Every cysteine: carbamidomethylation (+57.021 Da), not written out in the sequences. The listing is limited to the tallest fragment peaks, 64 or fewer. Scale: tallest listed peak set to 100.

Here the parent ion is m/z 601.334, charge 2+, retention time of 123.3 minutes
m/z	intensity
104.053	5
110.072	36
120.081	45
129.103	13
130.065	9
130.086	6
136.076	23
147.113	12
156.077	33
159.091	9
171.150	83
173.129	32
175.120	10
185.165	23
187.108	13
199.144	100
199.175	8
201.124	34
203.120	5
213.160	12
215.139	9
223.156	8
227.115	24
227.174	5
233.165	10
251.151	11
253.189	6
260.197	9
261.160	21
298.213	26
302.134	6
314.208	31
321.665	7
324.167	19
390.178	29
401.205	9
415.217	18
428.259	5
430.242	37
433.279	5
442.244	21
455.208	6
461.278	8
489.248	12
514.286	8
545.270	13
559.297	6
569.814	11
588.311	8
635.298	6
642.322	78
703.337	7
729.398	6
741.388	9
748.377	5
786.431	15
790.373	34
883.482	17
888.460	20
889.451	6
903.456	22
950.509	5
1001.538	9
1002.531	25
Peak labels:
175.120	y1
430.242	y4
545.270	y5
642.322	y6
321.665	y6 2+
741.388	y7
888.460	y8
1001.538	y9
201.124	b2
314.208	b3
461.278	b4
173.129	a2
433.279	a4
120.081	imm F
Top candidate: SILFVPN(deam)SAPR, probability 99%
Molecular formula: C55H88N14O16
Monoisotopic mass: 1200.6503 Da
Explained intensity: 29%
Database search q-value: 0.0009
Stretches of unproven order: S1-I2, S8-P10

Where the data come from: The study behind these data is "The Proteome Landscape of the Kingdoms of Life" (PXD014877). Experimental condition: organism: Gallus gallus; fraction: high-pH fraction 7. The proteins were cleaved with trypsin. Acquisition: HCD on Q Exactive.